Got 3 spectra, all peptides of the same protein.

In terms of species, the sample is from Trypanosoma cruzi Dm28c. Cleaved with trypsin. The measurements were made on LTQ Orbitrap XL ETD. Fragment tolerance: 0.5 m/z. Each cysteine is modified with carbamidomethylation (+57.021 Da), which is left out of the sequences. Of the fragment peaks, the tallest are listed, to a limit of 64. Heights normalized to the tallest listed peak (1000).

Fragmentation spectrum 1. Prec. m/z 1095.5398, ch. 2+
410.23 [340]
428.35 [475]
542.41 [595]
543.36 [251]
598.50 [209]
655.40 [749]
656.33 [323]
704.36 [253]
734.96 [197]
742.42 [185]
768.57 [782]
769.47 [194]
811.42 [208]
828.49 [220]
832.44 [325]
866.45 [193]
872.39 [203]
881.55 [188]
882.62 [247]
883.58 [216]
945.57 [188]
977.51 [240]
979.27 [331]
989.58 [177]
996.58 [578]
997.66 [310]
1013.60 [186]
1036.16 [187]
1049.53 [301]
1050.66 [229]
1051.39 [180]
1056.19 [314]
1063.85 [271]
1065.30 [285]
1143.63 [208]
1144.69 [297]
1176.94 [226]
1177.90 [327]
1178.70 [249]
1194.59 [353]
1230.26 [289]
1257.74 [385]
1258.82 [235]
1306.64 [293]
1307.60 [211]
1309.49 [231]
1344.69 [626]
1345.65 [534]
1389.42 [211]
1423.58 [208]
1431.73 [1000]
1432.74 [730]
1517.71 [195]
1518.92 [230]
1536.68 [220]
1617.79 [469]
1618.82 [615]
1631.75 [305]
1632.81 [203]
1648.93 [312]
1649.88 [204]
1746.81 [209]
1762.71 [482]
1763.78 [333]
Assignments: 428.35: y4, 542.41: y5 +N, 655.40: y6 +L, 768.57: y7 +I, 881.55: y8 +L, 996.58: y9 +D, 1143.63: y10 +F, 1257.74: y11 +N, 1344.69: y12 +S, 1431.73: y13 +S, 1617.79: y14 +W, 1746.81: y15 +E, 1194.59: b10, 1309.49: b11 +D, 1648.93: b14 +LIL, 1762.71: b15 +N, 742.42: b6-NH3, 828.49: b7-H2O, 1517.71: b13-H2O, 543.36: y5 M+1, 656.33: y6 M+1, 769.47: y7 M+1, 997.66: y9 M+1, 1258.82: y11 M+1, 1345.65: y12 M+1, 1432.74: y13 M+1, 1649.88: b14 M+1, 1763.78: b15 M+1
Likeliest peptide: NDLTEWSSNFDLILNPSPK
Probability correct: 0.99

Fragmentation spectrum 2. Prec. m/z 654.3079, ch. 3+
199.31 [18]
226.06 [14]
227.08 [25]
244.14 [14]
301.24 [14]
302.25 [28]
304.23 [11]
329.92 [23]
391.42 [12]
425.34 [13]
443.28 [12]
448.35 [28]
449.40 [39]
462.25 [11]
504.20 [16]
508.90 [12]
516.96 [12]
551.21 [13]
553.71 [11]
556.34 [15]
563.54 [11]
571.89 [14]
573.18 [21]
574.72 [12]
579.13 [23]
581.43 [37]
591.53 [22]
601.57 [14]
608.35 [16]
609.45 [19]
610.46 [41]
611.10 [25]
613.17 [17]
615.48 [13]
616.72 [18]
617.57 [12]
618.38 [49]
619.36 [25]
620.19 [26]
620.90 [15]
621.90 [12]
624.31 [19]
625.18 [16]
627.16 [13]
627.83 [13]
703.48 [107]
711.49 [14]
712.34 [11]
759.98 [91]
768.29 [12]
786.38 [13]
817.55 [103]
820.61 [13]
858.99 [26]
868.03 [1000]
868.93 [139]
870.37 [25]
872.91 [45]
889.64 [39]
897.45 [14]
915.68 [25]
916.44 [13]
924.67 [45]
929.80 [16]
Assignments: 581.43: y9++, 703.48: y11++ +ED, 759.98: y12++ +I, 817.55: y13++ +D, 868.03: y14++ +T, 579.13: y14+++, 924.67: y15++ +I, 227.08: b2 +II, 858.99: y14-H2O++
Likeliest peptide: IITDIEDEENREAEER
Probability correct: 0.99

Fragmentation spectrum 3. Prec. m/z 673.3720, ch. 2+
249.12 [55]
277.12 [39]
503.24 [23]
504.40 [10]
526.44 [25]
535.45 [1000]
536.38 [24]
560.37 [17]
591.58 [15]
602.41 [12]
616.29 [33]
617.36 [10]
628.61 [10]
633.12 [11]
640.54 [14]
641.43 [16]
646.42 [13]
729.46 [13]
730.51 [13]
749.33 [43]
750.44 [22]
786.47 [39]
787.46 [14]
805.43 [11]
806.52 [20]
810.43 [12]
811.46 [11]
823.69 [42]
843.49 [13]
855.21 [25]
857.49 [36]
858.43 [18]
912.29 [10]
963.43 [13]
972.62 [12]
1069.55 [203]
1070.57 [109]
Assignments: 503.24: y4, 616.29: y5 +L, 786.47: y7 +GL, 857.49: y8 +A, 1069.55: y10 +PD, 535.45: y10++, 277.12: b2 +YI, 843.49: b8, 526.44: y10-H2O++, 249.12: a2, 504.40: y4 M+1, 787.46: y7 M+1, 858.43: y8 M+1, 1070.57: y10 M+1
Likeliest peptide: YIPDAGLLNEIK
Probability correct: 0.99

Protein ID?
Retrotransposon hot spot (RHS) protein (TCDM_06700, V5BBB7).

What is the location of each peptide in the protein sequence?
IITDIEDEENREAEER (171-186), YIPDAGLLNEIK (256-267), NDLTEWSSNFDLILNPSPK (445-463).

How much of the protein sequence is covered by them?
47 out of 942 residues (5%).